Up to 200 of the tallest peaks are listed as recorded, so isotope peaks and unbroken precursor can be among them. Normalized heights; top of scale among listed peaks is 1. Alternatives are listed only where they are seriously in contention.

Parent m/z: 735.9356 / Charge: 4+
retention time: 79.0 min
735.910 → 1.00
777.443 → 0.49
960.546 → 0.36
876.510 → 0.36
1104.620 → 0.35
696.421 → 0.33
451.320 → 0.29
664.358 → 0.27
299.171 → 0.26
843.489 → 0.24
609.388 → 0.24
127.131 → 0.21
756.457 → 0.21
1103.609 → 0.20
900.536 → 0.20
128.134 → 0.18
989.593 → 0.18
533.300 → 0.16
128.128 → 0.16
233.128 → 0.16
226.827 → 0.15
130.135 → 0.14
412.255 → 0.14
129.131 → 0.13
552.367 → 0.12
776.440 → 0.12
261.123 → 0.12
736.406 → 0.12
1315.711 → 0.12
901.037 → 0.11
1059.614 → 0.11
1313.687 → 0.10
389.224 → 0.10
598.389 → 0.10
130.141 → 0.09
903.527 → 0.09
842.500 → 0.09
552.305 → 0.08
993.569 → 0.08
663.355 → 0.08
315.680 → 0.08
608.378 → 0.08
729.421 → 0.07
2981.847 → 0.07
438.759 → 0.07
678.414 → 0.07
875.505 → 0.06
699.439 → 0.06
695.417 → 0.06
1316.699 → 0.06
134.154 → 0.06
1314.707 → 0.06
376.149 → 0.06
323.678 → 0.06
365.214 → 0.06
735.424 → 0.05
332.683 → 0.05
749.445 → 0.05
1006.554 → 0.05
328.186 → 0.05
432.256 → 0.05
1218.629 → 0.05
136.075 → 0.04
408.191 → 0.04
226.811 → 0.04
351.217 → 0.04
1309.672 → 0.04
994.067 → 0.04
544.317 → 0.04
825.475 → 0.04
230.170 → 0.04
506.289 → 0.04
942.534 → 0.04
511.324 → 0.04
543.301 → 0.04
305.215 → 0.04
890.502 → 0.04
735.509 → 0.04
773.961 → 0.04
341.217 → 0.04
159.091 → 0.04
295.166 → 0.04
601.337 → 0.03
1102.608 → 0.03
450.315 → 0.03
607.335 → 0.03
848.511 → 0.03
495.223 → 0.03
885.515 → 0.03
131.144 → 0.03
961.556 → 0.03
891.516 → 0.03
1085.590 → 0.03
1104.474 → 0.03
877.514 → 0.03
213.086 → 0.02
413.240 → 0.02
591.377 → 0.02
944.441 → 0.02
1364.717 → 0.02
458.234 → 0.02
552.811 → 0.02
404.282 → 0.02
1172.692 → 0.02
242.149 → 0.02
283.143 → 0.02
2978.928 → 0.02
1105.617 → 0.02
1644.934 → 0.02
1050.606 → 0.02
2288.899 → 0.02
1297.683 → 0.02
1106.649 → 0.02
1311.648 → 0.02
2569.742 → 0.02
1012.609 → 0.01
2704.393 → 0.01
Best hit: [TMTpro]-NNPVLIGEPGVGK[TMTpro]TAIVEGLAQR
Posterior probability: 90%
Alternative assignments: none found
PTMs: a TMTpro tag on the N-terminus and a TMTpro tag on K13; Explained intensity: 20%; Cleavages seen: 9 of 22; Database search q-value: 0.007
Marked peaks: 127.131 (reporter); 128.128 (reporter); 128.134 (reporter); 129.131 (reporter); 130.135 (reporter); 130.141 (reporter); 131.144 (reporter); 134.154 (reporter); 305.215 (intact tag); 533.300 (b2); 544.317 (y5); 729.421 (b4); 773.961 (y12^2); 825.475 (b5-17); 842.500 (b5); 843.489 (y14-17^2); 885.515 (y8); 900.536 (y15^2); 901.037 (y15^2+i); 993.569 (y17^2); 994.067 (y17^2+i); 1012.609 (b7); 1106.649 (y19^2)
Looks chimeric with: [TMTpro]-SNTGLVIDPYFSGTK[TMTpro] [z=3] - 451.320 (y1); 506.289 (b2); 552.367 (y2); 607.335 (b3); 609.388 (y3); 664.358 (b4); 696.421 (y4); 777.443 (b5); 876.510 (b6); 989.593 (b7); 1006.554 (y6); 1103.609 (y7); 1104.620 (b8); 1218.629 (y8)

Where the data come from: The protease used was trypsin. Spectra were acquired on Orbitrap Fusion Lumos.